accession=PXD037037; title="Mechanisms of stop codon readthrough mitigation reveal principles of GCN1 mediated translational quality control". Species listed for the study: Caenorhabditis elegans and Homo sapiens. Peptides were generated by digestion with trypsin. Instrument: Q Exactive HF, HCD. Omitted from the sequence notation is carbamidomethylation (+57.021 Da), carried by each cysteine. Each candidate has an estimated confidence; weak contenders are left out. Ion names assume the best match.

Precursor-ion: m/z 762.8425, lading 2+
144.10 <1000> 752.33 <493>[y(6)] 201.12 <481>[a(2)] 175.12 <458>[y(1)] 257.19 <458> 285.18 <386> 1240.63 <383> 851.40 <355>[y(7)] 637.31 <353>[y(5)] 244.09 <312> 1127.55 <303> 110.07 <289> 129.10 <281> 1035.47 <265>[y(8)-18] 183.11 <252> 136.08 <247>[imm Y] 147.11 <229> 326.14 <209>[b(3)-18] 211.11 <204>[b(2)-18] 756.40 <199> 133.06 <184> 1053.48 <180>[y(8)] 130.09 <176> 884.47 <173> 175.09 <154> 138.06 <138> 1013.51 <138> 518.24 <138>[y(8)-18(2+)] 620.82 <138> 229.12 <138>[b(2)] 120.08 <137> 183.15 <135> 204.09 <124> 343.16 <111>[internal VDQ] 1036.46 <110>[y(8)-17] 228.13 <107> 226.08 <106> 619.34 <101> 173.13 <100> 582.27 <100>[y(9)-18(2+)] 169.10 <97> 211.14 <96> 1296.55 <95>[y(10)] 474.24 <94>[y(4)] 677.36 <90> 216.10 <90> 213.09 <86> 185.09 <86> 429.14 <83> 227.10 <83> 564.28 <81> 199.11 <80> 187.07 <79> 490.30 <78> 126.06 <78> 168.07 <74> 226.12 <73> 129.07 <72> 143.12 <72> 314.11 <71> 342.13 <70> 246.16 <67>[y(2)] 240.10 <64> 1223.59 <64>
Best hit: EVDQW[+15.9949]VDYNNAR (0.90)
Molecular formula: C65H93N19O24; Precursor error: +4.2 ppm; Share of listed intensity explained: 35%; Cleavages seen: 8 of 11; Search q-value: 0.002; From protein: ATP synthase subunit d, mitochondrial (atp-5, Q17763); Species: Caenorhabditis elegans; Precursor neutral mass: 1523.670 Da; Order not fixed by the main ion series: E1-V2, D3-Q4